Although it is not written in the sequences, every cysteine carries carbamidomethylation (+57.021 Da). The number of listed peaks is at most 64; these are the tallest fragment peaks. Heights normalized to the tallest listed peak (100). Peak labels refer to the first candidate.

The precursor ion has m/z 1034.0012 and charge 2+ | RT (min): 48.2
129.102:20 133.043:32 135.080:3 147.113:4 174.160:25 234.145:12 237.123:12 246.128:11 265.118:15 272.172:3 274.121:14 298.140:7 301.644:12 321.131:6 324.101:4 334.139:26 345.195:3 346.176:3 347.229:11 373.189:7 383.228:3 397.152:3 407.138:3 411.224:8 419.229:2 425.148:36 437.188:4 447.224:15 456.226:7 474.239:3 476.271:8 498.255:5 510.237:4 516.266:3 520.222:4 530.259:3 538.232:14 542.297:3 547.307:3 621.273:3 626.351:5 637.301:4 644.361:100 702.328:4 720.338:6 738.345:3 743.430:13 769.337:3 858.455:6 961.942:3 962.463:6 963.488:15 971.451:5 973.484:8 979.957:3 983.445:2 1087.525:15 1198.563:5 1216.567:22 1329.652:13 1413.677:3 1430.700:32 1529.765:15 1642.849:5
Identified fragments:
- 147.113: y1 +K
- 234.145: y2 +S
- 347.229: y3 +L
- 476.271: y4 +E
- 547.307: y5 +A
- 644.361: y6 +P
- 743.430: y7 +V
- 858.455: y8 +D
- 973.484: y9 +D
- 1087.525: y10 +N
- 1216.567: y11 +E
- 1329.652: y12 +L
- 1430.700: y13 +T
- 1529.765: y14 +V
- 1642.849: y15 +I
- 265.118: b2 +TY
- 425.148: b3 +C
- 538.232: b4 +I
- 637.301: b5 +V
- 738.345: b6 +T
- 129.102: y1-H2O
- 626.351: y6-H2O
- 1198.563: y11-H2O
- 1413.677: y13-NH3
- 407.138: b3-H2O
- 520.222: b4-H2O
- 720.338: b6-H2O
- 962.463: b8-H2O
- 237.123: a2
- 397.152: a3
- 510.237: a4
- 246.128: int CI-CO
- 274.121: int CI
- 298.140: int PAE
- 324.101: int YC
- 373.189: int CIV
- 411.224: int PAEL
- 437.188: int YCI
- 474.239: int CIVT
- 498.255: int PAELS
- 133.043: immonium C(cam)
Suggested sequence: TYCIVTLENDDVPAELSK, 0.99
PTMs: only the fixed ones
Formula: C89H143N21O33S
Calculated monoisotopic mass: 2065.9878 Da
Precursor mass error: +0.0 ppm
Explained intensity: 77%
Backbone bonds with an ion: 16 of 17
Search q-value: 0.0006
Precursor neutral mass: 2065.988 Da

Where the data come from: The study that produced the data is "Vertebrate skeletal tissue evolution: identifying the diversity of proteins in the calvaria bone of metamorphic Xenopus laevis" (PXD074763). The origin of the sample is Xenopus laevis. Recorded for this sample: material: calvaria bone (frontoparietal); time: stage NF60 (metamorphic tadpole). Enzyme used for proteolysis: trypsin. Fragmentation by HCD; spectra measured on Q Exactive HF-X.